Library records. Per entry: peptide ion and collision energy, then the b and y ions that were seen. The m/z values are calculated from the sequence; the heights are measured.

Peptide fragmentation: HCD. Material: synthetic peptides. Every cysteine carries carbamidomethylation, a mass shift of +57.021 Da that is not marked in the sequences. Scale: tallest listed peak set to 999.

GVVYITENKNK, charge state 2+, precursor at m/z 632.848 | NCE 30
147.113 / 264 = y1
157.097 / 407 = b2
256.166 / 964 = b3
261.156 / 139 = y2
367.196 / 36 = y6^2+
389.251 / 56 = y3
419.229 / 312 = b4
423.738 / 113 = y7^2+
503.294 / 164 = y4
505.269 / 593 = y8^2+
532.313 / 54 = b5
554.803 / 708 = y9^2+
632.336 / 722 = y5
733.384 / 999 = y6
846.468 / 746 = y7
1009.531 / 814 = y8
1108.600 / 190 = y9
1118.584 / 43 = b10

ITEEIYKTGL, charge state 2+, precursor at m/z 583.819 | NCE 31
132.102 / 98 = y1
189.123 / 103 = y2
215.139 / 598 = b2
290.171 / 124 = y3
344.182 / 74 = b3
347.710 / 39 = y6^2+
418.266 / 669 = y4
473.224 / 342 = b4
581.329 / 999 = y5
586.308 / 39 = b5
694.413 / 461 = y6
823.456 / 497 = y7
952.499 / 491 = y8
1035.536 / 74 = b9
1053.546 / 369 = y9

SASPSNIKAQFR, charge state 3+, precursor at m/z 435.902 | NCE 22
159.076 / 170 = b2
175.119 / 2 = y1
246.108 / 45 = b3
322.187 / 2 = y2
325.193 / 5 = y5^2+
381.735 / 4 = y6^2+
438.756 / 16 = y7^2+
450.246 / 5 = y3
482.272 / 56 = y8^2+
521.283 / 28 = y4
530.799 / 420 = y9^2+
574.315 / 999 = y10^2+
609.833 / 61 = y11^2+
649.378 / 25 = y5
762.462 / 6 = y6
876.505 / 2 = y7
963.537 / 6 = y8

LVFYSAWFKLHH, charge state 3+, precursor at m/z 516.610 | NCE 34
136.078 / 586 = imm(Y)
156.077 / 999 = y1
213.160 / 488 = b2
267.661 / 6 = y4^2+
293.136 / 236 = y2
341.195 / 11 = y5^2+
360.228 / 24 = b3
406.220 / 160 = y3
434.235 / 124 = y6^2+
469.753 / 124 = y7^2+
513.269 / 281 = y8^2+
534.315 / 204 = y4
571.805 / 13 = b9^2+
594.801 / 222 = y9^2+
668.335 / 221 = y10^2+
681.383 / 349 = y5
717.870 / 31 = y11^2+
867.462 / 252 = y6
938.500 / 129 = y7
1025.532 / 342 = y8
1142.603 / 9 = b9
1188.595 / 61 = y9

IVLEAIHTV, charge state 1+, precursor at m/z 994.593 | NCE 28
213.160 / 122 = b2
326.244 / 76 = b3
356.193 / 999 = y3
455.286 / 136 = b4
469.277 / 155 = y4
526.324 / 793 = b5
540.314 / 207 = y5
639.408 / 298 = b6
669.357 / 66 = y6
776.466 / 644 = b7
782.441 / 99 = y7
877.514 / 571 = b8

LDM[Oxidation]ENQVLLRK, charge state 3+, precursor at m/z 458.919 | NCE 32
147.113 / 157 = y1
229.118 / 105 = b2
265.195 / 69 = y4^2+
303.214 / 168 = y2
314.729 / 14 = y5^2+
376.154 / 80 = b3
378.758 / 15 = y6^2+
416.298 / 364 = y3
435.780 / 46 = y7^2+
505.196 / 63 = b4
529.382 / 999 = y4
573.819 / 144 = y9^2+
619.239 / 97 = b5
628.450 / 352 = y5
631.332 / 314 = y10^2+
747.298 / 106 = b6
756.509 / 123 = y6
870.552 / 152 = y7
999.595 / 125 = y8

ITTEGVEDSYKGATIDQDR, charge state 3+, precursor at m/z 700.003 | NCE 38
175.119 / 327 = y1
215.139 / 217 = b2
290.146 / 30 = y2
418.204 / 559 = y3
502.262 / 113 = y9^2+
533.231 / 208 = y4
583.794 / 34 = y10^2+
627.310 / 55 = y11^2+
646.315 / 126 = y5
676.322 / 10 = b13^2+
684.823 / 63 = y12^2+
730.362 / 7 = b7
747.363 / 225 = y6
749.344 / 108 = y13^2+
798.879 / 44 = y14^2+
818.400 / 185 = y7
827.389 / 177 = y15^2+
875.422 / 999 = y8
891.911 / 57 = y16^2+
942.435 / 57 = y17^2+
992.958 / 21 = y18^2+
1003.517 / 340 = y9
1095.484 / 8 = b10
1166.580 / 121 = y10
1253.612 / 161 = y11
1368.639 / 115 = y12
1497.682 / 70 = y13

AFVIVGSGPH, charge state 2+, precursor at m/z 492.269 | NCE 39
156.077 / 290 = y1
219.113 / 999 = b2
253.130 / 496 = y2
277.140 / 3 = y6^2+
310.151 / 283 = y3
318.181 / 283 = b3
333.682 / 2 = y7^2+
397.183 / 169 = y4
431.265 / 11 = b4
454.204 / 402 = y5
553.273 / 315 = y6
666.357 / 132 = y7
765.425 / 49 = y8

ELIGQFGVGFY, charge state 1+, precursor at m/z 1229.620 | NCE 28
182.081 / 44 = y1
243.134 / 246 = b2
329.150 / 94 = y2
356.218 / 167 = b3
386.171 / 171 = y3
413.239 / 130 = b4
485.239 / 129 = y4
541.298 / 451 = b5
542.261 / 124 = y5
688.366 / 685 = b6
689.329 / 999 = y6
745.388 / 498 = b7
817.388 / 151 = y7
844.456 / 801 = b8
874.409 / 265 = y8
901.478 / 348 = b9
987.493 / 241 = y9
1048.546 / 290 = b10

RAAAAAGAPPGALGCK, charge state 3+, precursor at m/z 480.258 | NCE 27
147.113 / 22 = y1
256.651 / 54 = b6^2+
285.161 / 73 = b7^2+
307.143 / 7 = y2
320.680 / 31 = b8^2+
351.684 / 93 = y7^2+
364.165 / 19 = y3
369.206 / 6 = b9^2+
370.220 / 7 = b4
400.210 / 999 = y8^2+
435.729 / 6 = y9^2+
441.257 / 67 = b5
464.239 / 2 = y10^2+
477.249 / 18 = y4
481.762 / 3 = b12^2+
512.294 / 29 = b6
535.277 / 2 = y12^2+
548.286 / 6 = y5
569.315 / 386 = b7
605.308 / 45 = y6
606.314 / 11 = y14^2+
640.353 / 624 = b8
702.360 / 330 = y7
799.413 / 285 = y8
870.450 / 7 = y9
927.472 / 7 = y10

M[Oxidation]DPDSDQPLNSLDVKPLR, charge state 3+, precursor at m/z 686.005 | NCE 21
175.119 / 6 = y1
263.070 / 472 = b2
306.713 / 30 = y5^2+
360.122 / 17 = b3
385.256 / 36 = y3
420.769 / 7 = y7^2+
464.285 / 13 = y8^2+
475.149 / 23 = b4
513.351 / 11 = y4
521.306 / 18 = y9^2+
562.181 / 20 = b5
612.419 / 20 = y5
626.375 / 172 = y11^2+
677.208 / 24 = b6
690.404 / 94 = y12^2+
727.446 / 20 = y6
747.917 / 68 = y13^2+
791.433 / 99 = y14^2+
805.267 / 41 = b7
848.947 / 58 = y15^2+
897.473 / 999 = y16^2+
927.562 / 11 = y8
954.987 / 52 = y17^2+
1015.404 / 8 = b9
1041.605 / 15 = y9
1251.742 / 11 = y11
1444.590 / 8 = b13

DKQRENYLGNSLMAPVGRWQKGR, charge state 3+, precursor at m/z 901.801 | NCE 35
175.119 / 999 = y1
232.140 / 169 = y2
244.129 / 87 = b2
360.235 / 108 = y3
372.188 / 172 = b3
444.252 / 75 = y7^2+
467.723 / 62 = b7^2+
488.294 / 94 = y4
524.265 / 75 = b8^2+
528.289 / 99 = b4
542.312 / 160 = y9^2+
552.775 / 43 = b9^2+
577.831 / 51 = y10^2+
643.351 / 61 = y11^2+
653.313 / 99 = b11^2+
657.331 / 119 = b5
674.373 / 191 = y5
699.893 / 53 = y12^2+
743.409 / 38 = y13^2+
771.374 / 90 = b6
828.941 / 137 = y15^2+
830.474 / 41 = y6
885.483 / 78 = y16^2+